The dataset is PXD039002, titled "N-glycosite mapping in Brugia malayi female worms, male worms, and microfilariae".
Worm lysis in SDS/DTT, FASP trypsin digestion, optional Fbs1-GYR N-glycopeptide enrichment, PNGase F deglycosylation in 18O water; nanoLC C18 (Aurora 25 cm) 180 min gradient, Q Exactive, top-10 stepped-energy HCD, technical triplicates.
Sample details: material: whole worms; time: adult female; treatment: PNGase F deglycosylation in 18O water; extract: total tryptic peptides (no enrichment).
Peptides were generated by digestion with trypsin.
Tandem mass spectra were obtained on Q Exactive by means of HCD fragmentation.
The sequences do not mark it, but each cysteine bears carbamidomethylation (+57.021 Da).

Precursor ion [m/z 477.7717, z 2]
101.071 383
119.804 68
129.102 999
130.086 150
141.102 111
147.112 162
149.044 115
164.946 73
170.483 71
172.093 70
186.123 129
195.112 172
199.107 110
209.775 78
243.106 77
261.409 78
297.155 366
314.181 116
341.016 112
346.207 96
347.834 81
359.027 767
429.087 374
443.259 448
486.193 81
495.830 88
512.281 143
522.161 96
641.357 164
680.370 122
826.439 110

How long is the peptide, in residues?
Its length is 9 residues.

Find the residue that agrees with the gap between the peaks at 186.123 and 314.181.
The residue mass of glutamine (Q) is 128.059, which matches the gap of 128.058.

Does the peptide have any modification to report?
Modifications to report: none.

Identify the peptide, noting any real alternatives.
KGQPTPAQK (prob. 99%)

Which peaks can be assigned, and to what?
  101.07 immonium Q
  129.10 y1-H2O
  130.09 y1-NH3
  147.11 y1
  186.12 b2
  297.16 b3-NH3
  314.18 b3
  346.21 y3
  443.26 y4
  512.28 b5
  641.36 y6
  680.37 b7
  826.44 y8